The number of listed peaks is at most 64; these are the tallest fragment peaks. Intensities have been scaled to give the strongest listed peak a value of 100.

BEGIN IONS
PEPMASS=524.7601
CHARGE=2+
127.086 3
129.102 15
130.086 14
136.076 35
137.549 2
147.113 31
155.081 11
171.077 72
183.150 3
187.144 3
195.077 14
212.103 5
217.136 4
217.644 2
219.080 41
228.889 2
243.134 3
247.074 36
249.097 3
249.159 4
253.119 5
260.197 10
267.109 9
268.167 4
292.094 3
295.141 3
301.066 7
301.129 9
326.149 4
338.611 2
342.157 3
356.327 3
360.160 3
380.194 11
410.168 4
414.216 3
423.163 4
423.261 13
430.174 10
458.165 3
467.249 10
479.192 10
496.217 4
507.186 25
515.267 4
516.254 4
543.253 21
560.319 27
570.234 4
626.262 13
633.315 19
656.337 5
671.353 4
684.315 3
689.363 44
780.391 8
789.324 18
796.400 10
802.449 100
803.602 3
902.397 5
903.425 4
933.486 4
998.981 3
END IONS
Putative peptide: N[+0.9840]MLEHYIK
How sure: 0.99
Modifications: deamidation on N1
Molecular formula: C47H73N11O14S
Calculated monoisotopic mass: 1047.5059 Da
Precursor mass error: -0.3 ppm
Share of listed intensity explained: 64%
Backbone bonds with an ion: 7 of 7
Order not shown by the fragments: none
Labelled peaks: 129.10 -> y1-H2O; 130.09 -> y1-NH3; 136.08 -> imm. Y; 147.11 -> y1; 219.08 -> a2; 243.13 -> int(LE); 247.07 -> b2; 249.10 -> int(EH-H2O); 260.20 -> y2; 267.11 -> int(EH); 301.13 -> int(HY); 360.16 -> b3; 380.19 -> int(LEH); 414.22 -> int(HYI); 423.26 -> y3; 430.17 -> int(EHY); 467.25 -> y7 2+; 543.25 -> int(LEHY); 560.32 -> y4; 626.26 -> b5; 671.35 -> y5-H2O; 689.36 -> y5; 789.32 -> b6; 802.45 -> y6; 933.49 -> y7

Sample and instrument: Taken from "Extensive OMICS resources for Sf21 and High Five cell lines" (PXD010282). The study covers Spodoptera frugiperda and Trichoplusia ni. The sample: strain: High Five; material: cells; extract: tryptic peptides, high pH reversed-phase prefractionated; method: MaxQuant Andromeda peak list, HCD FTMS. Enzyme: trypsin. Fragments with a clear isotope pattern were recalculated as singly charged ions.